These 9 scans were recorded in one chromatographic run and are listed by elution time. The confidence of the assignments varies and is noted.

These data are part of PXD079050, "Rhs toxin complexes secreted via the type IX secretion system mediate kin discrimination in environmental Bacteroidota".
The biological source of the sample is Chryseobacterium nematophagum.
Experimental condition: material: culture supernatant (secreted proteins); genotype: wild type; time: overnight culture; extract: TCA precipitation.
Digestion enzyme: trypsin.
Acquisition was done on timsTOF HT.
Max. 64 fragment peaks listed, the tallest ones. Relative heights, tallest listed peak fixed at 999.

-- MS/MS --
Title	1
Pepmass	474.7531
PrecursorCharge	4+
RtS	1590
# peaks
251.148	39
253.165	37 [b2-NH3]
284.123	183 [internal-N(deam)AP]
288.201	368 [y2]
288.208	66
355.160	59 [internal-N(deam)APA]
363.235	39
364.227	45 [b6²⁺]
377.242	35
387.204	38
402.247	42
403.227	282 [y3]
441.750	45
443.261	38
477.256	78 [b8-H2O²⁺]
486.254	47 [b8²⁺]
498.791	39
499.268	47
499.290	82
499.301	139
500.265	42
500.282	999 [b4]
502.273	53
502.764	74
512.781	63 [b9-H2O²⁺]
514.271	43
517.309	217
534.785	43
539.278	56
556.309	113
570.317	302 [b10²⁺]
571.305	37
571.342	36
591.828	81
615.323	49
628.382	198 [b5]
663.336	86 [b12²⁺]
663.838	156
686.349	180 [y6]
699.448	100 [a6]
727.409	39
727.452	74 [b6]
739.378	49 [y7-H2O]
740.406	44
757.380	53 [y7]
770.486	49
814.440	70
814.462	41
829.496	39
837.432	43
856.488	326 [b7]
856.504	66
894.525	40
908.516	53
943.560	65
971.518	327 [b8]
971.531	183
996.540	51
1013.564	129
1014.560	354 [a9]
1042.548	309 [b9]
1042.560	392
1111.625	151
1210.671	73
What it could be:
- IRTEKVEN(deam)APADAPN(deam)IR 99%
PTMs: deamidation on N8 and deamidation on N15
Monoisotopic mass: 1894.9749 Da
Precursor error: +4.4 ppm

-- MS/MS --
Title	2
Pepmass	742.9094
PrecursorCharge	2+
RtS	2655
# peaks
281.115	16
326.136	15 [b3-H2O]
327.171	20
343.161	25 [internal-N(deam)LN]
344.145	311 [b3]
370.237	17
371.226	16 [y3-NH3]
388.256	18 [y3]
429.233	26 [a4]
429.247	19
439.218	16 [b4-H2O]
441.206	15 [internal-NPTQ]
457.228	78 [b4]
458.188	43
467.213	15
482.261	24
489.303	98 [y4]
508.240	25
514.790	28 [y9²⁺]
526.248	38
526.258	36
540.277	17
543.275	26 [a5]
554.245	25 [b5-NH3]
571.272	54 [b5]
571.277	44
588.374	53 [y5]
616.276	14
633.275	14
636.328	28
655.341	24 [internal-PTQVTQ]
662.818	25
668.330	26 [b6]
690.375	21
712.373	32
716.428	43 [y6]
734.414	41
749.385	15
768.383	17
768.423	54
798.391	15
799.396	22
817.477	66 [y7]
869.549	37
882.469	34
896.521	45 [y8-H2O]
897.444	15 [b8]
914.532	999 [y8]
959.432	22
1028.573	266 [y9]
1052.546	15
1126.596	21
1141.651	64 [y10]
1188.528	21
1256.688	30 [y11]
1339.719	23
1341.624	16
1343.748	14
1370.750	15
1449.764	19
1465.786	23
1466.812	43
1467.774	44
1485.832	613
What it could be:
- DLN(deam)LNPTQVTQIK 99%
PTMs: deamidation on N3
Monoisotopic mass: 1483.7882 Da
Precursor error: +10.8 ppm

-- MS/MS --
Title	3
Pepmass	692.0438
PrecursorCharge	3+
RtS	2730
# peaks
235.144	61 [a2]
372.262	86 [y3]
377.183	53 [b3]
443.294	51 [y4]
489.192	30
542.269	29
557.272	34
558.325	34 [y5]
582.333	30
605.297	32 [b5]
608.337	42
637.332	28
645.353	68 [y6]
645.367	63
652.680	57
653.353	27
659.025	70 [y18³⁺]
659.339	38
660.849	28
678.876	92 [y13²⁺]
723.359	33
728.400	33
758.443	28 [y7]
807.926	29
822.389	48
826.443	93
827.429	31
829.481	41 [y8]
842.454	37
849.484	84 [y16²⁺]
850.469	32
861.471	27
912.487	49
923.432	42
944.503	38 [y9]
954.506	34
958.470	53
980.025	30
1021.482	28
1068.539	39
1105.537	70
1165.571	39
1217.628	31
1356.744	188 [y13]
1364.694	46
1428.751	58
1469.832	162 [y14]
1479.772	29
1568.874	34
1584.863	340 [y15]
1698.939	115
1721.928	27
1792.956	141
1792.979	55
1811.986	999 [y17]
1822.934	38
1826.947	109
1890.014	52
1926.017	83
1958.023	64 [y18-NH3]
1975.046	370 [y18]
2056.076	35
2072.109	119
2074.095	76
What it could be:
- VYNLDINGLKN(deam)ALSN(deam)APKK 80%
- VYNLDIN(deam)GLKNALSN(deam)APKK 20%

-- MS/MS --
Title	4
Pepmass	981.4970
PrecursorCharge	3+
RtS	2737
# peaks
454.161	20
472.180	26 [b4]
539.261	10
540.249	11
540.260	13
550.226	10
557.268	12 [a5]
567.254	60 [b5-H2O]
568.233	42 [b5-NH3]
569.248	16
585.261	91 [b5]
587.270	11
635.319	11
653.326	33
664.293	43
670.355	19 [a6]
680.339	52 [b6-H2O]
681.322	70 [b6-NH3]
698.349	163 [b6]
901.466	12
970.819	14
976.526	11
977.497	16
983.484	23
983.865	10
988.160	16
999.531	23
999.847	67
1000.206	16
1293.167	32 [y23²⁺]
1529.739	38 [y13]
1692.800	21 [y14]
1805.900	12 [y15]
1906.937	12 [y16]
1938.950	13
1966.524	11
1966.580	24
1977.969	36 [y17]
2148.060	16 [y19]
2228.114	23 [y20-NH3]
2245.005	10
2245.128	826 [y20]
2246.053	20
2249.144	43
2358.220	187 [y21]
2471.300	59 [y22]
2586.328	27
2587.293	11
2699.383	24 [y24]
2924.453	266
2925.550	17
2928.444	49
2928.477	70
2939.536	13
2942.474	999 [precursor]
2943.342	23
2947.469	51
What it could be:
- QN(deam)NNLIPGIATLYPHKYDIDANNQSK 35%
- QNN(deam)NLIPGIATLYPHKYDIDANNQSK 30%
- Q(deam)NNNLIPGIATLYPHKYDIDANNQSK 15%
- QNNN(deam)LIPGIATLYPHKYDIDANNQSK 10%

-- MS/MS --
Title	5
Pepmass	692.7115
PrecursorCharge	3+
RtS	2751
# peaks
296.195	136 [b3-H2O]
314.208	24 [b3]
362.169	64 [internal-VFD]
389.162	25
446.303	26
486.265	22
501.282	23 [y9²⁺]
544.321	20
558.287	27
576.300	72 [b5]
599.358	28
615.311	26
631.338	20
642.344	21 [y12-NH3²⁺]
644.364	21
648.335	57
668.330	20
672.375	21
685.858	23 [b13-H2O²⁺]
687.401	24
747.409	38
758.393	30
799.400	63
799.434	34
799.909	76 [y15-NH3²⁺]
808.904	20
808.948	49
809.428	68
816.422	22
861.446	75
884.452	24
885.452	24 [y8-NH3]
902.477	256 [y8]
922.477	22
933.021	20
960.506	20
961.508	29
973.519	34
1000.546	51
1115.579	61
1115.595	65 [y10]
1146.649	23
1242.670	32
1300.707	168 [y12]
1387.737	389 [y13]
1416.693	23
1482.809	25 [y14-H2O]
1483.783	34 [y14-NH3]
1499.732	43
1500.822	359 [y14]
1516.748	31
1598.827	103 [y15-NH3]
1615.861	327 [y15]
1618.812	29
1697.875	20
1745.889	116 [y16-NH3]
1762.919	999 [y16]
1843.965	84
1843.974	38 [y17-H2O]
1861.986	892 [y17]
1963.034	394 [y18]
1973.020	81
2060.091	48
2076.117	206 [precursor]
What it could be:
- LTVFDISGKNVMT(-h2o)QNVTVK 65%
- LTVFDISGKNVMTQNVT(-h2o)VK 15%

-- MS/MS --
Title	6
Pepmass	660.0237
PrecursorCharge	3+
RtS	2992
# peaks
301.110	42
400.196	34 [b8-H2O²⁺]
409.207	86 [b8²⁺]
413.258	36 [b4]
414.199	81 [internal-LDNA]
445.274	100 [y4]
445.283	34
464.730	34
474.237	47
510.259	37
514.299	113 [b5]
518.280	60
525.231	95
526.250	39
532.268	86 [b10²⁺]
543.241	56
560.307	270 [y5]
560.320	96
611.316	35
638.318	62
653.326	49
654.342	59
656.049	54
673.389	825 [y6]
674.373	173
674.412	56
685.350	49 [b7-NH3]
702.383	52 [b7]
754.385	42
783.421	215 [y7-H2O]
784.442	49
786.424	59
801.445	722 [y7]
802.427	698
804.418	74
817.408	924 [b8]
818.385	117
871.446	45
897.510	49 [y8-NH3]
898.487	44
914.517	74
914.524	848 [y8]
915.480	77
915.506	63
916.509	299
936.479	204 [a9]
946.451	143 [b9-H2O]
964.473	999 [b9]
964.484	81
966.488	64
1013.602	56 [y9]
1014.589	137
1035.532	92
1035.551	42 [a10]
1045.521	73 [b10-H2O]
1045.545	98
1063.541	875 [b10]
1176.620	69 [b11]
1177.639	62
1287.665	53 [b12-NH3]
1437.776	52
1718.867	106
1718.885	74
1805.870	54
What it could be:
- KAVNTSTDFVIQLDNAIK as its M+1 isotope 45%
- KAVNTSTDFVIQ(deam)LDNAIK 40%

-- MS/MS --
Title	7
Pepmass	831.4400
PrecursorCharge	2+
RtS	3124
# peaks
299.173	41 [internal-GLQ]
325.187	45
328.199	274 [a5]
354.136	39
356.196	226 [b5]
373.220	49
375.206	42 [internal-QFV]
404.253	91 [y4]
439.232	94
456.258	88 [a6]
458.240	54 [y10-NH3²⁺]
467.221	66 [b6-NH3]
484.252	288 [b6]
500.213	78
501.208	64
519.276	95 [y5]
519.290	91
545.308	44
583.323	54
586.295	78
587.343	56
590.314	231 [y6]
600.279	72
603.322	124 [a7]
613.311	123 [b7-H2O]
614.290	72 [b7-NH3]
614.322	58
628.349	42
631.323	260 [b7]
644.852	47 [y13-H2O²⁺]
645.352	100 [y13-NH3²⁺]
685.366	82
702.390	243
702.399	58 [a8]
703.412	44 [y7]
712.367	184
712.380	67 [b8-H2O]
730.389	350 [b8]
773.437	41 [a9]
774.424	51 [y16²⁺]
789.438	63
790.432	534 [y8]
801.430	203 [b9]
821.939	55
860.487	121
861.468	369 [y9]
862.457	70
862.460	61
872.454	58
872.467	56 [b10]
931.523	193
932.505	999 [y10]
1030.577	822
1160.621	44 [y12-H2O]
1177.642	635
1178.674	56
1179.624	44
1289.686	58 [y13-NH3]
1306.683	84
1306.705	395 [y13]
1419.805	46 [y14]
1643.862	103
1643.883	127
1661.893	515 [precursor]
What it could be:
- GGAGLQFVAASIAN(deam)SGLK 90%
PTMs: deamidation on N14
Monoisotopic mass: 1660.8784 Da
Precursor error: -7.8 ppm

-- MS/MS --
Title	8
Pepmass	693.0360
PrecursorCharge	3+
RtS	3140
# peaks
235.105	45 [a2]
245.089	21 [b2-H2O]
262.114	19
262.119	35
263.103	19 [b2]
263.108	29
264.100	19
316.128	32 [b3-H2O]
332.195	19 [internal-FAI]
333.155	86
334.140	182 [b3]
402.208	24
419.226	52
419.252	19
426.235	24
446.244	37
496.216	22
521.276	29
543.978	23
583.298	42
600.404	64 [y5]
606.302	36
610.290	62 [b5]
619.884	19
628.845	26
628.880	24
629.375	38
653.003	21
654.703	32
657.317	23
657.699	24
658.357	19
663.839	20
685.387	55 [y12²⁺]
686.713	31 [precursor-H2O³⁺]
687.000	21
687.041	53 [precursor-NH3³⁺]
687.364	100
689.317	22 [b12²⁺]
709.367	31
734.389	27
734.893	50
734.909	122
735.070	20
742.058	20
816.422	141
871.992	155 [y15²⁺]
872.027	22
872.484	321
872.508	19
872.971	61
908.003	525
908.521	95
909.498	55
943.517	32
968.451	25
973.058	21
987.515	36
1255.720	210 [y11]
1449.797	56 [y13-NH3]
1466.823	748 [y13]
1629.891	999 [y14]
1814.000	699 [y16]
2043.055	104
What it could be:
- N(deam)FAIYPNPSKDEVNILLK as its M+1 isotope 75%

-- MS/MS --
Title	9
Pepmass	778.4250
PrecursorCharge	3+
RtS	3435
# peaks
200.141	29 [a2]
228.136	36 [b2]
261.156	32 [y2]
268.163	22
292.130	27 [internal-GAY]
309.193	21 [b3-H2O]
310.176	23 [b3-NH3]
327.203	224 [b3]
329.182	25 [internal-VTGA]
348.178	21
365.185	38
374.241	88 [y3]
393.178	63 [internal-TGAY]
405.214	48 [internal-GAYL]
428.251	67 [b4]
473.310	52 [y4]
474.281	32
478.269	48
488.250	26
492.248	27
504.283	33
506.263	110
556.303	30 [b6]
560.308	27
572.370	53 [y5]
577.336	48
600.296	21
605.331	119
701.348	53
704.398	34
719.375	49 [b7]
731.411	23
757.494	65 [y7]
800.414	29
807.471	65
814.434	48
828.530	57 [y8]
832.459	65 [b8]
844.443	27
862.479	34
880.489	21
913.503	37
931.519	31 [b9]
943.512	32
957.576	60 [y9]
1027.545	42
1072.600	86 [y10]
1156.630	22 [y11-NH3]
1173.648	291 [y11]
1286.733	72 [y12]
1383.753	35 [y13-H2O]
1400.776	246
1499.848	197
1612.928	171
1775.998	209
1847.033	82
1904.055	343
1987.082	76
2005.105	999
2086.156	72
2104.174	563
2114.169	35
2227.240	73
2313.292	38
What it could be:
- NLVTGAYLVN(deam)ITDEAGKVVLNK as its M+1 isotope 90%
PTMs: deamidation on N10
Monoisotopic mass: 2331.2686 Da